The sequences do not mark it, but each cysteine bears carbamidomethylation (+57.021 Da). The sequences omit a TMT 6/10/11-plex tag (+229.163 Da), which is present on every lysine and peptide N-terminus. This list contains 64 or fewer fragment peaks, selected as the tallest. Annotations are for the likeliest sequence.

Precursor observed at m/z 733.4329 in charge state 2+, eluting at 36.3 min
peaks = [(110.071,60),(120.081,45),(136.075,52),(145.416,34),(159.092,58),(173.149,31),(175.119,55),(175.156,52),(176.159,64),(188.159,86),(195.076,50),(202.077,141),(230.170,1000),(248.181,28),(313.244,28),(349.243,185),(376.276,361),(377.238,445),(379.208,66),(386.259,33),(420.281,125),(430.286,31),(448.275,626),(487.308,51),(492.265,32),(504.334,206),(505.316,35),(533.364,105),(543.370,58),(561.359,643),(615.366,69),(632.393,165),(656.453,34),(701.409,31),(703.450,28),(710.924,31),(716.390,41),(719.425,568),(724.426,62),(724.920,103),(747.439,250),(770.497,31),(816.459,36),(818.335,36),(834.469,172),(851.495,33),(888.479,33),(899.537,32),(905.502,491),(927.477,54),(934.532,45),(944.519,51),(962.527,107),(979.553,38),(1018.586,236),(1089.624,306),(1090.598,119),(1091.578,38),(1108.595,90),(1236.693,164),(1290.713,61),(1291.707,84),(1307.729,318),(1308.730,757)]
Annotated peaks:
m/z 376.276: y1
m/z 504.334: y2
m/z 632.393: y3
m/z 719.425: y4
m/z 905.502: y5
m/z 1018.586: y6
m/z 1089.624: y7
m/z 377.238: b1
m/z 448.275: b2
m/z 561.359: b3
m/z 747.439: b4
m/z 834.469: b5
m/z 962.527: b6
m/z 487.308: y2-NH3
m/z 615.366: y3-NH3
m/z 701.409: y4-H2O
m/z 888.479: y5-NH3
m/z 816.459: b5-H2O
m/z 944.519: b6-H2O
m/z 349.243: a1
m/z 420.281: a2
m/z 533.364: a3
m/z 934.532: a6
m/z 724.426: p-H2O++
m/z 724.920: p-NH3++
m/z 120.081: F immonium
m/z 159.092: W immonium
m/z 230.170: cleaved tag
Proposed sequence: FALWSQQK (99%)
Precursor error: +1.2 ppm
Residues whose order the peaks leave open: none

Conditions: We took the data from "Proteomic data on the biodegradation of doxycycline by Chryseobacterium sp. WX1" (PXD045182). The origin of the sample is Chryseobacterium sp. P567. Sample conditions: strain: WX1; material: cells; time: 24 h; medium: doxycycline degradation medium. Proteins were subjected to digestion with trypsin. Spectra were recorded on Orbitrap Exploris 480 using HCD fragmentation.